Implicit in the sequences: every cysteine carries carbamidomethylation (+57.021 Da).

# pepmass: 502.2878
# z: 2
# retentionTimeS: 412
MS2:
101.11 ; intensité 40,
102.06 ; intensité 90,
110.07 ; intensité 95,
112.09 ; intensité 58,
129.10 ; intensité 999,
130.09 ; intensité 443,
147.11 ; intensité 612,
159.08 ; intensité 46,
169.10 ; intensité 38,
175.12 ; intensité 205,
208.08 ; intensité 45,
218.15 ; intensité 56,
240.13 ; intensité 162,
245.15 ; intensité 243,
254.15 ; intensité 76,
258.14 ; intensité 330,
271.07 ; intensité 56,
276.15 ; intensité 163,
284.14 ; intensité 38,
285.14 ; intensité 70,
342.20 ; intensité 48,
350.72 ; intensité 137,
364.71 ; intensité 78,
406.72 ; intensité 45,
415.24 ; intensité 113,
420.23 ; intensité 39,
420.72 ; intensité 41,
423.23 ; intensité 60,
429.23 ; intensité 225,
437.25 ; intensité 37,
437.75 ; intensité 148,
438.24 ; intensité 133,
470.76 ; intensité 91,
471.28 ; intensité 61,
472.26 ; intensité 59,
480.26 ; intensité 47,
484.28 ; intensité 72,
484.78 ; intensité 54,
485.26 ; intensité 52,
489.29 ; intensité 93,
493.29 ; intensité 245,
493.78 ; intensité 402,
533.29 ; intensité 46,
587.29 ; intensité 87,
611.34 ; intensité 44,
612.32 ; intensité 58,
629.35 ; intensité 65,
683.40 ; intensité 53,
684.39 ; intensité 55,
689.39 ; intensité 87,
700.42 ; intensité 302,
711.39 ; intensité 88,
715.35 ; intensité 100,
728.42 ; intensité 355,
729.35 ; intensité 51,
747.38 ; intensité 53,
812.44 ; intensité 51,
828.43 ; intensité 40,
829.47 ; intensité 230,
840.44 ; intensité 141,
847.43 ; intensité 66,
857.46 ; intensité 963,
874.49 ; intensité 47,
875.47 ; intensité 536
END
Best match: KWRGTVEK
Confidence: 0.99
Mods: none | Elemental formula: C45H74N14O12 | Mass error: -0.0 ppm | Cleavages seen: 6 of 7 | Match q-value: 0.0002 | Stretches of unproven order: G4-T5
Marked peaks:
101.11 a1
102.06 imm(E)
112.09 imm(R-NH3)
129.10 y1-H2O
130.09 y1-NH3
147.11 y1
159.08 int GT
258.14 y2-H2O
276.15 y2
364.71 b6(2+)
420.23 b7-H2O(2+)
420.72 b7-NH3(2+)
429.23 b7(2+)
438.24 y7(2+)
471.28 b3
493.78 p-NH3(2+)
533.29 y5
611.34 b5-H2O
612.32 b5-NH3
629.35 b5
689.39 y6
700.42 a6
711.39 b6-NH3
728.42 b6
829.47 a7
840.44 b7-NH3
857.46 b7
875.47 y7

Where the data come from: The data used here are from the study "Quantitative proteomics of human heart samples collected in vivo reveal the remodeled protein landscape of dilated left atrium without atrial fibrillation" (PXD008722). Species sampled: Homo sapiens. The sample: material: right atrium biopsy; clinical group: mitral valve regurgitation; fraction: 1. Protease used: trypsin. For these measurements the instrument was Q Exactive and fragmentation was done by HCD.